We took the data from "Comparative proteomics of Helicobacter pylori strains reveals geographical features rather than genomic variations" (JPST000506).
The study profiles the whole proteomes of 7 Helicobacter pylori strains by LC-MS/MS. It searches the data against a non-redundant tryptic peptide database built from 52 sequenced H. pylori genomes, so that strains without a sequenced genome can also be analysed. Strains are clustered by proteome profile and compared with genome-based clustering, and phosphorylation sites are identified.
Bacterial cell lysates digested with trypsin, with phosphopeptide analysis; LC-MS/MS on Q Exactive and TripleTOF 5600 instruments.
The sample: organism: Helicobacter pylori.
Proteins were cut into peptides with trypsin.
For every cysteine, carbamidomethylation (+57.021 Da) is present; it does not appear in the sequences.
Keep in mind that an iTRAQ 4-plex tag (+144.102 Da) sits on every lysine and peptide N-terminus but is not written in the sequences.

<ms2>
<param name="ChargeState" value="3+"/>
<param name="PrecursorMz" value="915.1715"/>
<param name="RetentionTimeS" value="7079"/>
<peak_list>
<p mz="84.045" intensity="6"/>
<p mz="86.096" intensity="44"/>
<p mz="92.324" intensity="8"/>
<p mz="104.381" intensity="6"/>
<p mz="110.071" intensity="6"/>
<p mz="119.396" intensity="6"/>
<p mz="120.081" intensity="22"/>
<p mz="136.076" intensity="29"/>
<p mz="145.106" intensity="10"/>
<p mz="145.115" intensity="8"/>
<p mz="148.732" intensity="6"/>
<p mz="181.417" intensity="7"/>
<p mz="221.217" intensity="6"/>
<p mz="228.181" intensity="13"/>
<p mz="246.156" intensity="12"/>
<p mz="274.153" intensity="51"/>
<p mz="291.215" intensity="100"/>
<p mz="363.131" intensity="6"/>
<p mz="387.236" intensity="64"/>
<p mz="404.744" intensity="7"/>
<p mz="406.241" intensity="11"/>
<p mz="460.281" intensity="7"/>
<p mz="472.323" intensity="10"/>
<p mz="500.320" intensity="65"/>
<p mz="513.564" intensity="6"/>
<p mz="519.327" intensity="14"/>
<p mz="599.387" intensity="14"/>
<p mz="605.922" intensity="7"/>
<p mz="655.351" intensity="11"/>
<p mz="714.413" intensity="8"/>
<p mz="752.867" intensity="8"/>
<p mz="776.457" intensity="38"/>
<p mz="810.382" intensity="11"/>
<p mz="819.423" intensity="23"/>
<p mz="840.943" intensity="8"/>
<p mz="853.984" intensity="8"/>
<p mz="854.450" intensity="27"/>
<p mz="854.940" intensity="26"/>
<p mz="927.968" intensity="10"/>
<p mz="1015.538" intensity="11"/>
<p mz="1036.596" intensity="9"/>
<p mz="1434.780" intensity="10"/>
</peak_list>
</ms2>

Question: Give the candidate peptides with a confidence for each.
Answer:
1) ELLVDCYKPTEAFISGLLDK 99%

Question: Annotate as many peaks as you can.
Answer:
m/z 291.215: y1+
m/z 406.241: y2+
m/z 519.327: y3+
m/z 776.457: y6+
m/z 1036.596: y8+
m/z 1434.780: y12+
m/z 853.984: y13++
m/z 1015.538: y15++
m/z 274.153: b1+
m/z 387.236: b2+
m/z 500.320: b3+
m/z 599.387: b4+
m/z 714.413: b5+
m/z 655.351: b8++
m/z 854.450: b12++
m/z 927.968: b13++
m/z 246.156: a1+
m/z 472.323: a3+
m/z 84.045: immonium E-H2O
m/z 86.096: immonium L/I
m/z 120.081: immonium F
m/z 136.076: immonium Y

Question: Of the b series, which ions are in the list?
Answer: b1, b2, b3, b4, b5, b8, b12 and b13.

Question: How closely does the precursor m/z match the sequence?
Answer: Since the calculated m/z is 915.1699, the error works out to +1.7 ppm.